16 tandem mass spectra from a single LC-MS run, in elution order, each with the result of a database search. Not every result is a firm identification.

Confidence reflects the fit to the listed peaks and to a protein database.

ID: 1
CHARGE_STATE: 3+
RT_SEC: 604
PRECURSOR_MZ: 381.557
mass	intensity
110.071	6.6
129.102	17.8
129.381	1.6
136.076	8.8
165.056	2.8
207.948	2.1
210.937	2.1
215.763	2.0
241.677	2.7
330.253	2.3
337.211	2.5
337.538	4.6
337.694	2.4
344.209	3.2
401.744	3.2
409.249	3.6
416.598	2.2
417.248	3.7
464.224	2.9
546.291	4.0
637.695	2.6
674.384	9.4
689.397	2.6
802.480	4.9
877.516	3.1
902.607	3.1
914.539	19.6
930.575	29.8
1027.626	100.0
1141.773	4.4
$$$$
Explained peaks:
y5++: 337.694
y6++: 401.744
y3: 417.248
y4: 546.291
y5: 674.384
y6: 802.480
y7: 930.575
y8: 1027.626
Top hit: DPKKKEERL (near certain)
Molecular formula: C49H87N15O16; Intensity explained: 60%; Taxon: Homo sapiens; Precursor neutral mass: 1141.649 Da

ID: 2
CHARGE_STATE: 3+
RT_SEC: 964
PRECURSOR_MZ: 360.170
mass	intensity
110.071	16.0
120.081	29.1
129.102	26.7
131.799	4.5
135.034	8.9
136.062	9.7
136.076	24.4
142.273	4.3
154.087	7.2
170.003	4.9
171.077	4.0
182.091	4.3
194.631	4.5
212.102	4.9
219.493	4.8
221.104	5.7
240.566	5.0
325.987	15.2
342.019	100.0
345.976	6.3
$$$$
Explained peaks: no ion series assigned
Top hit: unassigned
Precursor neutral mass: 1077.488 Da

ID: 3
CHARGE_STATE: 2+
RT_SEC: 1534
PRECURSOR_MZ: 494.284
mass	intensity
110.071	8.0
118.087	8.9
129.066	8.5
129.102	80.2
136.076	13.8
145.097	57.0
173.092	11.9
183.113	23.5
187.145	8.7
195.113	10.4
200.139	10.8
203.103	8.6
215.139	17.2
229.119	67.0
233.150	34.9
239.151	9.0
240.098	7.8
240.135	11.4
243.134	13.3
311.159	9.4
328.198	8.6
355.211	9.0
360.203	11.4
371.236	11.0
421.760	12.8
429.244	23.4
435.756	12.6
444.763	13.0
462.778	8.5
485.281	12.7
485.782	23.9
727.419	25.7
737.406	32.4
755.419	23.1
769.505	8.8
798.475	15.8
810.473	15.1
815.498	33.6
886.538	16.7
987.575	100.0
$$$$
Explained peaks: no ion series assigned
Top hit: no peptide assigned
Precursor neutral mass: 986.553 Da

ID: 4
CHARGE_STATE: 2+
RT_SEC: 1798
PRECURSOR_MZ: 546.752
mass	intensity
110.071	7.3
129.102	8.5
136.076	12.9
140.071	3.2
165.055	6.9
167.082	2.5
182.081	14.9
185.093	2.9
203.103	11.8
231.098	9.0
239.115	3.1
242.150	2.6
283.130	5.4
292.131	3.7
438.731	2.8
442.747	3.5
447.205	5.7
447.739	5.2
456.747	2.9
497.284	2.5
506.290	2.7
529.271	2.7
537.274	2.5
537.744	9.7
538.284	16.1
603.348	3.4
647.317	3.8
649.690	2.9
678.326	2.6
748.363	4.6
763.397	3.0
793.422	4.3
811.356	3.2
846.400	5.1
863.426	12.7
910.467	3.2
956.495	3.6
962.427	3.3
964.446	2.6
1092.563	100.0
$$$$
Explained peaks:
imm H: 110.071
imm Y: 136.076
y1: 182.081
y2-H2O: 292.131
y3: 447.205
p-H2O++: 537.744
y5: 647.317
y6: 748.363
y8: 964.446
Top hit: QSETSIHQY (very likely)
Molecular formula: C46H69N13O18; Intensity explained: 21%; Taxon: Homo sapiens; Precursor neutral mass: 1091.489 Da

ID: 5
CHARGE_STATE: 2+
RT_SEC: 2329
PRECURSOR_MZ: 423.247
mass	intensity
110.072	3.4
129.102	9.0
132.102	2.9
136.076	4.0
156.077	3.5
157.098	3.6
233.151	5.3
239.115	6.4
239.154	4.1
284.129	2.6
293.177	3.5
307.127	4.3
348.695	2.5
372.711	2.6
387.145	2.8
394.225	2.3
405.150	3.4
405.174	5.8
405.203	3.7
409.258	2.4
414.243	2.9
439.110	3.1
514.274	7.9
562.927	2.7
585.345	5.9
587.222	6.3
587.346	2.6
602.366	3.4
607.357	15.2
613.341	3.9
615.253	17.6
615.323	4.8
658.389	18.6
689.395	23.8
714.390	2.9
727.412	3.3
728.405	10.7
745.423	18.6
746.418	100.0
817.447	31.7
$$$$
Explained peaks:
a2: 129.102
y1: 132.102
b2: 157.098
y2: 233.151
b7-H2O++: 348.695
p-H2O++: 414.243
b5: 514.274
a6: 585.345
y5: 602.366
b6: 613.341
y6: 689.395
b7: 714.390
y7-H2O: 728.405
y7: 746.418
Top hit: VGSNRVTL (very likely)
Molecular formula: C35H64N12O12; Intensity explained: 51%; Taxon: Homo sapiens; Precursor neutral mass: 844.479 Da

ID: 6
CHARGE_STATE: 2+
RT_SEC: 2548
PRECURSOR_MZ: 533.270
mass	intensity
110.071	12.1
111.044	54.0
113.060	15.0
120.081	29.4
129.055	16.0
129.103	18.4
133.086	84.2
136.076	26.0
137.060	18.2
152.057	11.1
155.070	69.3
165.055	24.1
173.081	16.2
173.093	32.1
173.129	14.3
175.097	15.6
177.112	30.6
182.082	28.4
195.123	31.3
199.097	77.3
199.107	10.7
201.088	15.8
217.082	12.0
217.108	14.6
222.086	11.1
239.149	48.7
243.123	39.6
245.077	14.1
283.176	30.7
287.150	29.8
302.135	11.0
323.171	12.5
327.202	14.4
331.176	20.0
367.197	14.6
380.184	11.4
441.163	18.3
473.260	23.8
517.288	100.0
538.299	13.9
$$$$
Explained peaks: no ion series assigned
Top hit: unknown
Precursor neutral mass: 1064.525 Da

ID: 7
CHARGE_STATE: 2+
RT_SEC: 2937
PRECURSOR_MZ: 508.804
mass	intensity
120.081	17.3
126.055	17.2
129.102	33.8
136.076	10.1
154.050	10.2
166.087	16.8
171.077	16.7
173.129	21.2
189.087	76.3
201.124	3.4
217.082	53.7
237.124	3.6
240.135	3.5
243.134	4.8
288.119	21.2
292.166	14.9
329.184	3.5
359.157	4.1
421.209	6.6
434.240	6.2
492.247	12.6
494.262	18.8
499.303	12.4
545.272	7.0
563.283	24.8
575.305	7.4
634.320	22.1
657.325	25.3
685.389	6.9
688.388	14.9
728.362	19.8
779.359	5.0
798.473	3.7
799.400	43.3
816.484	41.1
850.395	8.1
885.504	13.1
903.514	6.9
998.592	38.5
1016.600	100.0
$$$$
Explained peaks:
a2: 173.129
b2: 201.124
y2-H2O: 243.134
y5: 575.305
y6: 688.388
y7-H2O: 798.473
y7: 816.484
b8: 885.504
p: 1016.600
Top hit: SLKIKGEEL (very likely)
Molecular formula: C45H81N11O15; Intensity explained: 27%; Taxon: Homo sapiens; Precursor neutral mass: 1015.593 Da
Likely co-fragmented peptide: SEAAYKEAF, charge 2, m/z 508.24; its peaks: y1 166.087, b2 217.082, y2 237.124, b3 288.119, b4 359.157, y4 494.262, y5 657.325, y6 728.362, b7 779.359, y7 799.400, b8 850.395

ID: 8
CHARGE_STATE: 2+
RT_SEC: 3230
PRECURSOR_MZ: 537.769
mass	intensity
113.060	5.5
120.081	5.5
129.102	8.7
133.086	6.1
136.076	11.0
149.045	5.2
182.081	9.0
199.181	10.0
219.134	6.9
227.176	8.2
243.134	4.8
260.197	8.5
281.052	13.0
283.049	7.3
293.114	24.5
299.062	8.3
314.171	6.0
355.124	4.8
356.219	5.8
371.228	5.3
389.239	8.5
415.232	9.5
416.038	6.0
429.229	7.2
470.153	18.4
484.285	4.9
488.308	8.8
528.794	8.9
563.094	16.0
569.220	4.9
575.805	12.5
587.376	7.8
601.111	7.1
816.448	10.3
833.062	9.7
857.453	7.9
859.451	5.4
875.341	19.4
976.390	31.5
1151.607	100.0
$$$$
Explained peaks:
y2: 260.197
b3-H2O: 355.124
y3-H2O: 371.228
y3: 389.239
b4-H2O: 470.153
y4: 488.308
b5-H2O: 569.220
y5: 587.376
y7: 816.448
Top hit: EENDVVEKL (near certain)
Molecular formula: C45H75N11O19; Intensity explained: 16%; Taxon: Homo sapiens; Precursor neutral mass: 1073.523 Da

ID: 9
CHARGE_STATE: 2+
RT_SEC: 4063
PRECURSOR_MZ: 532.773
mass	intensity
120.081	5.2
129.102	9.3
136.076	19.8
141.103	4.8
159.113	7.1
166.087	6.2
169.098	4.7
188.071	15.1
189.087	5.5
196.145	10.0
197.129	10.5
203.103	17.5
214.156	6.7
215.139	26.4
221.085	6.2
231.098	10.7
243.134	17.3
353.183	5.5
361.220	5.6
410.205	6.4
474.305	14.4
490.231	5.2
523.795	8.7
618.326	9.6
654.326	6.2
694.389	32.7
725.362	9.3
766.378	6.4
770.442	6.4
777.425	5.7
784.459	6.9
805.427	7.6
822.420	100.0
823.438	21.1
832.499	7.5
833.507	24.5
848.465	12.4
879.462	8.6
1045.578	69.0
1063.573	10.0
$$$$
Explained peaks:
imm Y: 136.076
a2: 215.139
b2: 243.134
internal PAYSA: 490.231
internal PAYSAK: 618.326
y5: 654.326
y6: 725.362
y7: 822.420
Top hit: LEPAYSAKW (likely)
Precursor neutral mass: 1063.531 Da

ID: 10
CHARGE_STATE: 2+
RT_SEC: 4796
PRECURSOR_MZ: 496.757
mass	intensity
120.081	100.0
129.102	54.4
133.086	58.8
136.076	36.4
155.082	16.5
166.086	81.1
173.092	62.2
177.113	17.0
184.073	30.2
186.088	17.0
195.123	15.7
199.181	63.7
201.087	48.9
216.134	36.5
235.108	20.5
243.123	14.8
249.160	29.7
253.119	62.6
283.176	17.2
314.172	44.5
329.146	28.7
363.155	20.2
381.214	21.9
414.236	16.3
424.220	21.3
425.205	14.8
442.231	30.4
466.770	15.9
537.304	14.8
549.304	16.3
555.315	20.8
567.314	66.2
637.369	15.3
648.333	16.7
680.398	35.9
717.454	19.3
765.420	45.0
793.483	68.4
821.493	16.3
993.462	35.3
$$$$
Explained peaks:
imm F: 120.081
y1: 166.086
y2-H2O: 235.108
y2: 253.119
b3: 329.146
a4: 414.236
b4-H2O: 424.220
b4-NH3: 425.205
b4: 442.231
b5-H2O: 537.304
b5: 555.315
Top hit: QEALIGQSF (very likely)
Molecular formula: C44H69N11O15; Intensity explained: 30%; Taxon: Homo sapiens; Precursor neutral mass: 991.499 Da
Likely co-fragmented peptide: AELISVSKF, charge 2, m/z 497.28; its peaks: b2 201.087, b3 314.172, y3 381.214, y5 567.314, y6 680.398, y7 793.483

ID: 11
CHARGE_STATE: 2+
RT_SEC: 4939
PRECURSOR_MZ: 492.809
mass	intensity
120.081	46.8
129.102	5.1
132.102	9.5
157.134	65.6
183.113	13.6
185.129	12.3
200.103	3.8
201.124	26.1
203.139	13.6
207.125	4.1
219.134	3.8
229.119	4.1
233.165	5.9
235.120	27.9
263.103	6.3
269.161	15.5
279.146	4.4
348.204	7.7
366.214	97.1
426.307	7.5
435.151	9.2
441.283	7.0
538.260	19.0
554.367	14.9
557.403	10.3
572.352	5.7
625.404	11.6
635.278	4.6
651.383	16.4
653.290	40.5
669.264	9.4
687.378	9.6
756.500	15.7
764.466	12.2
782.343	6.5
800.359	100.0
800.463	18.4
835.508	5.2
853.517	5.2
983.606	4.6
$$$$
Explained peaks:
y1: 132.102
a2: 201.124
y2: 203.139
b2: 229.119
y5: 557.403
b6-H2O: 651.383
y7: 756.500
b7-H2O: 764.466
b8-H2O: 835.508
b8: 853.517
Top hit: EVAQKLLAL (very likely)
Molecular formula: C45H81N11O13; Intensity explained: 17%; Taxon: Homo sapiens; Precursor neutral mass: 983.603 Da
Likely co-fragmented peptide: ALFDGDPHL, charge 2, m/z 492.74; its peaks: b2 185.129, y2 269.161, y3 366.214, y5 538.260, y6 653.290, y7 800.359

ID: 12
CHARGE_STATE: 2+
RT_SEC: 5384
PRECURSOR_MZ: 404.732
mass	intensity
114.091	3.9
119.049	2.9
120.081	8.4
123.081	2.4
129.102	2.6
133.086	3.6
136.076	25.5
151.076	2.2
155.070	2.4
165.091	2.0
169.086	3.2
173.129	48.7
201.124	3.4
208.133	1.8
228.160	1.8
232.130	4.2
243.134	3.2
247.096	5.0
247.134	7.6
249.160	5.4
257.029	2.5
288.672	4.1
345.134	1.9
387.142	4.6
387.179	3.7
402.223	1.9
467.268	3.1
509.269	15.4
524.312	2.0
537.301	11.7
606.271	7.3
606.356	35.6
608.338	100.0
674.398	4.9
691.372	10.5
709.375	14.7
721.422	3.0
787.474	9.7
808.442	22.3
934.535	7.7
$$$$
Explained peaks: no ion series assigned
Top hit: no confident match
Precursor neutral mass: 807.449 Da

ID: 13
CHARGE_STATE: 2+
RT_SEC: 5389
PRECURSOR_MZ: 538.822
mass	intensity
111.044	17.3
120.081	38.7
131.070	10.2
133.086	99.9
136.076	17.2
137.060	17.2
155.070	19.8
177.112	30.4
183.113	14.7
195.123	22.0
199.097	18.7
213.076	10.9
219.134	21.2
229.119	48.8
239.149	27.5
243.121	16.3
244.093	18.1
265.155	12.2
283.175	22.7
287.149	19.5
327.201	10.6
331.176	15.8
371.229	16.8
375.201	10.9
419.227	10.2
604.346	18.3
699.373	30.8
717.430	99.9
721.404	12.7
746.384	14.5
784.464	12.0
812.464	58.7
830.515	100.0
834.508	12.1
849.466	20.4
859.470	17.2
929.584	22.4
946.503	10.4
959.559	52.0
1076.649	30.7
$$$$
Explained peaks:
imm Y: 136.076
y2-H2O: 229.119
b6: 604.346
b7: 717.430
b8: 830.515
b9: 959.559
Top hit: KLYAGAILEV (likely); KVM(ox)KTLLEV (long shot)
Precursor neutral mass: 1075.629 Da

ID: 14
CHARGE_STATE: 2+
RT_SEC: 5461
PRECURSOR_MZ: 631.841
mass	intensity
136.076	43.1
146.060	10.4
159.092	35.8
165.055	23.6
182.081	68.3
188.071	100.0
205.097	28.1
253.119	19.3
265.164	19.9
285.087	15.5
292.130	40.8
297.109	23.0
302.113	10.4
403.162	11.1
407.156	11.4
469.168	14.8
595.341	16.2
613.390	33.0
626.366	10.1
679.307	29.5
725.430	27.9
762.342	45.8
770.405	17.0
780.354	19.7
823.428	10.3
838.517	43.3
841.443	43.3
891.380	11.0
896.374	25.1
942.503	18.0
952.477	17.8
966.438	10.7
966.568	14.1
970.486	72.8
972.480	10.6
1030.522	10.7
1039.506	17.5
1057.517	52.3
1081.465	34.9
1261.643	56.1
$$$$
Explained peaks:
imm Y: 136.076
y1: 182.081
y2: 297.109
y3-H2O: 407.156
b5: 626.366
b6: 725.430
b7: 838.517
b8: 966.568
Top hit: RELLNVIQDY (very likely)
Molecular formula: C56H91N15O18; Intensity explained: 21%; Taxon: Homo sapiens; Precursor neutral mass: 1261.667 Da

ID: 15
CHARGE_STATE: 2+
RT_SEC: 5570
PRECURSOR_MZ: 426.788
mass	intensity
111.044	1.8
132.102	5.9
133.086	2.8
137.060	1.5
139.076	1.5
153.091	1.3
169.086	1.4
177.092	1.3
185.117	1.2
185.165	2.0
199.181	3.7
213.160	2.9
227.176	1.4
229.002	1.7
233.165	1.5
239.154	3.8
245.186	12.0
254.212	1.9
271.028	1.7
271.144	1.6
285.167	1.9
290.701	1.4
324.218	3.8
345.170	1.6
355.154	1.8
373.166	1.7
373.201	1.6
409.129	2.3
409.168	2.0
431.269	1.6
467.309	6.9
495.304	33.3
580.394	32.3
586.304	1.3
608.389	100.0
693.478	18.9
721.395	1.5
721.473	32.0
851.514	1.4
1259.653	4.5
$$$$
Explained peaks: no ion series assigned
Top hit: no reliable match
Precursor neutral mass: 851.561 Da

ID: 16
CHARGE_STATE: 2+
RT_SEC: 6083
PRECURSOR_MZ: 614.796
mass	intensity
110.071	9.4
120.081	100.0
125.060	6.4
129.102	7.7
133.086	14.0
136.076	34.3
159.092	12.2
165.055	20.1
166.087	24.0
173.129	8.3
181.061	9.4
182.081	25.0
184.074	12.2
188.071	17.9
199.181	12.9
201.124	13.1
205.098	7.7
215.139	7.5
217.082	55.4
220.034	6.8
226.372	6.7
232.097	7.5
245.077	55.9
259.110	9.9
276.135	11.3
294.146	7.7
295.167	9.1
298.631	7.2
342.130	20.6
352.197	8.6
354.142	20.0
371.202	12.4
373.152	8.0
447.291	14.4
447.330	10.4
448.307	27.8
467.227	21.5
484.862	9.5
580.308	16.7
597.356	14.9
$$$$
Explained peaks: no ion series assigned
Top hit: not identified
Precursor neutral mass: 1227.577 Da

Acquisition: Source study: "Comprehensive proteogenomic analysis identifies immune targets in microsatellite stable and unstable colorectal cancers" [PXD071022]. Species sampled: Homo sapiens. No protease step here; the peptides were measured undigested. Tandem mass spectra were obtained on Orbitrap Ascend.